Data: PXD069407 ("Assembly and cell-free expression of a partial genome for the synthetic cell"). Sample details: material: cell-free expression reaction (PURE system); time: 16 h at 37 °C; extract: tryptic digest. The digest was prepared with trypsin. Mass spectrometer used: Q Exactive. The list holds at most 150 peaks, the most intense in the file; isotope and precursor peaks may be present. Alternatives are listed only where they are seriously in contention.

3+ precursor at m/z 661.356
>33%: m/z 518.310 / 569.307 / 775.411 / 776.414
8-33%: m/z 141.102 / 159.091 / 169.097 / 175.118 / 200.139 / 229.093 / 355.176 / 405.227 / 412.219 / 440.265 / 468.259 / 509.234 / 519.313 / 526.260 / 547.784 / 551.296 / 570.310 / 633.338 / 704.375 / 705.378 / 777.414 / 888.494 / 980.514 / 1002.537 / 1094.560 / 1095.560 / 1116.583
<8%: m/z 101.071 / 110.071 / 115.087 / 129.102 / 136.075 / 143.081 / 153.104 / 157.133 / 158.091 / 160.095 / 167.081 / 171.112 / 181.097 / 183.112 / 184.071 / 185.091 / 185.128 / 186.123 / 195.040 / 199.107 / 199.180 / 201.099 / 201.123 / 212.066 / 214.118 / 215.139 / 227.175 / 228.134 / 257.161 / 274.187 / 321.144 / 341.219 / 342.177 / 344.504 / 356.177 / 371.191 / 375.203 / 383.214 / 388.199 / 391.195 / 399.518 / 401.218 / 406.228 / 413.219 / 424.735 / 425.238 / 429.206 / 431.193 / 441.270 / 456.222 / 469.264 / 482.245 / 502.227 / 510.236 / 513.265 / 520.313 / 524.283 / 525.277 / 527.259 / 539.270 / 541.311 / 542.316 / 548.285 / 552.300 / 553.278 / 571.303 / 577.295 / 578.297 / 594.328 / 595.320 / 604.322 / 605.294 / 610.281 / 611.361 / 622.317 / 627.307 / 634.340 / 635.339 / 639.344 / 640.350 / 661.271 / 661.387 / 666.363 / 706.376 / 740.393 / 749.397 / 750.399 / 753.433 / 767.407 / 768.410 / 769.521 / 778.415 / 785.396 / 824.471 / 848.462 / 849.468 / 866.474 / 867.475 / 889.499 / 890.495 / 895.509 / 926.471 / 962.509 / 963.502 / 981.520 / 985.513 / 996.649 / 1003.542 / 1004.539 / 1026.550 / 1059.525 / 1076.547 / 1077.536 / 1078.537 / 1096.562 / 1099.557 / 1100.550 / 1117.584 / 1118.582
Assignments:
175.118: y1
274.187: y2
405.227: y3
518.310: y4
633.338: y5
704.375: y6
775.411: y7
888.494: y8
1002.537: y9
1116.583: y10
169.097: b2
355.176: b3
468.259: b4
569.307: b5
666.363: b6
767.407: b7
866.474: b8
980.514: b9
1094.560: b10
158.091: y1-NH3
257.161: y2-NH3
388.199: y3-NH3
985.513: y9-NH3
1099.557: y10-NH3
551.296: b5-H2O
749.397: b7-H2O
848.462: b8-H2O
962.509: b9-H2O
1076.547: b10-H2O
1077.536: b10-NH3
141.102: a2
440.265: a4
541.311: a5
115.087: int(AA-CO)
143.081: int(AA)
157.133: int(IA-CO)
171.112: int(TP-CO)
181.097: int(TP-H2O)
183.112: int(TV-H2O)
185.128: int(IA)
186.123: int(VN-CO)
199.107: int(TP)
200.139: int(NI-CO)
201.099: int(NN-CO)
201.123: int(TV)
214.118: int(VN)
215.139: int(LT)
228.134: int(NI)
229.093: int(NN)
342.177: int(NNI)
371.191: int(IAAD)
401.218: int(WLT)
412.219: int(PTVN)
429.206: int(TVNN)
431.193: int(ADLM)
526.260: int(PTVNN)
639.344: int(PTVNNI)
159.091: imm(W)
160.095: imm(W)+i
356.177: b3+i
406.228: y3+i
413.219: int(PTVN)+i
441.270: a4+i
469.264: b4+i
519.313: y4+i
520.313: y4+2i
527.259: int(PTVNN)+i
542.316: a5+i
552.300: b5-H2O+i
570.310: b5+i
634.340: y5+i
635.339: y5+2i
705.378: y6+i
706.376: y6+2i
750.399: b7-H2O+i
768.410: b7+i
776.414: y7+i
777.414: y7+2i
778.415: y7+3i
849.468: b8-H2O+i
867.475: b8+i
889.499: y8+i
890.495: y8+2i
981.520: b9+i
1003.542: y9+i
1004.539: y9+2i
1078.537: b10-NH3+i
1095.560: b10+i
1096.562: b10+2i
1117.584: y10+i
1118.582: y10+2i
What it could be:
1. PAWLTPTVNNIAADLMVR (0.99)
Formula: C89H144N24O25S
Share of listed intensity explained: 82%
Cleavages seen: 16 of 17
Source protein: Glycerol-3-phosphate acyltransferase (plsB, P58130)
Protein positions: 498-515
Observed mass: 1981.046 Da
Stretches of unproven order: P1-A2